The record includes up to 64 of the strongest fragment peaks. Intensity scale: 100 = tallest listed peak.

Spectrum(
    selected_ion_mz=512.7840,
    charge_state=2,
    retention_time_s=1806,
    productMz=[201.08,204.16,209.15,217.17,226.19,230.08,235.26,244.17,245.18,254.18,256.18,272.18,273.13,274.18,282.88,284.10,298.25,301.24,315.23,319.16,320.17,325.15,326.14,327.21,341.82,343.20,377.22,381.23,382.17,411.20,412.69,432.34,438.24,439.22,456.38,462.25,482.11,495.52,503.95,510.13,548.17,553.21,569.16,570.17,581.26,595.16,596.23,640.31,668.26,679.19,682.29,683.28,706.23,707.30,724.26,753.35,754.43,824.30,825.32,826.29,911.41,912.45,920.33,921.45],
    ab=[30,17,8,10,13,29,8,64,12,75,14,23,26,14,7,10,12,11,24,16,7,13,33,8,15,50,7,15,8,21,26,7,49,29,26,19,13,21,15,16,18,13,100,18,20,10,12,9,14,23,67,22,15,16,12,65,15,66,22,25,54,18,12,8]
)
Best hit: LSAAIMGHPK
Assignment confidence: near certain, 99%
Elemental formula: C45H77N13O12S
Monoisotopic mass: 1023.5535 Da
Error: -0.1 ppm
Matched intensity: 60%
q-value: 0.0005
Neutral mass: 1023.553 Da
Stretches of unproven order: H8-K10
Marked peaks:
- 381.23: y(3)
- 438.24: y(4)
- 569.16: y(5)
- 682.29: y(6)
- 341.82: y(6)^2+
- 753.35: y(7)
- 377.22: y(7)^2+
- 824.30: y(8)
- 412.69: y(8)^2+
- 911.41: y(9)
- 201.08: b(2)
- 272.18: b(3)
- 343.20: b(4)
- 254.18: b(3)-18
- 325.15: b(4)-18
- 315.23: a(4)
- 244.17: y(2) or a(3)
- 456.38: y(9)^2+ or b(5)
- 503.95: precursor-18^2+
- 570.17: y(5) iso1
- 683.28: y(6) iso1
- 754.43: y(7) iso1
- 825.32: y(8) iso1
- 912.45: y(9) iso1

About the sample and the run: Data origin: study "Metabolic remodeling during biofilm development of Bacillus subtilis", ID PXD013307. Species: Bacillus subtilis subsp. subtilis NCIB 3610 = ATCC 6051 = DSM 10. Sample details: strain: NCIB 3610; material: pellicle biofilm cells; time: 32 h. Digest: trypsin. The peptide ions were fragmented by HCD. Fragments were measured at unit resolution, so match them within 0.5 m/z.